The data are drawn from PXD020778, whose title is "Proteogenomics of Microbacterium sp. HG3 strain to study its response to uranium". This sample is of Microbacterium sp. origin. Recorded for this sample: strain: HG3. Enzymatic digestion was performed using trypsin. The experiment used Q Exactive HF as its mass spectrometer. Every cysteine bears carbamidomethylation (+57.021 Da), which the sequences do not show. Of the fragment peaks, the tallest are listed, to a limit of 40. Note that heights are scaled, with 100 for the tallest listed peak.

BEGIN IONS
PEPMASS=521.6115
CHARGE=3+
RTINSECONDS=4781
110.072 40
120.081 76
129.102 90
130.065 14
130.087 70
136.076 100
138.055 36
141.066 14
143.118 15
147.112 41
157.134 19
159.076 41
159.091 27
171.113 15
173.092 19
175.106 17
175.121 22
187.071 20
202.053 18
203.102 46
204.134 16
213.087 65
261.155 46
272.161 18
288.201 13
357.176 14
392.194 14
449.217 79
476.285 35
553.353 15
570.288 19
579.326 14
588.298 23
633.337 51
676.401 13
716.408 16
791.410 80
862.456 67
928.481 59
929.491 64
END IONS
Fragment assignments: 147.112 y1+ +K; 204.134 y2+ +G; 261.155 y3+ +G; 392.194 y4+ +M; 449.217 y5+ +G; 633.337 y7+ +LA; 791.410 y9+ +SA; 203.102 b2+ +TT; 588.298 b6+; 129.102 y1-H2O+; 130.087 y1-NH3+; 357.176 b4-H2O+; 570.288 b6-H2O+; 175.106 a2+; 272.161 internal-TAV
ID: TTTAVNIASALAGMGGK
Assignment confidence: 99%
Mods: none; Calculated mass: 1561.8134 Da; Mass error: -0.5 ppm; Backbone bonds with an ion: 9 of 16; Neutral mass: 1561.813 Da; Residues whose order the peaks leave open: T3-N6, I7-A8, S9-A10, L11-A12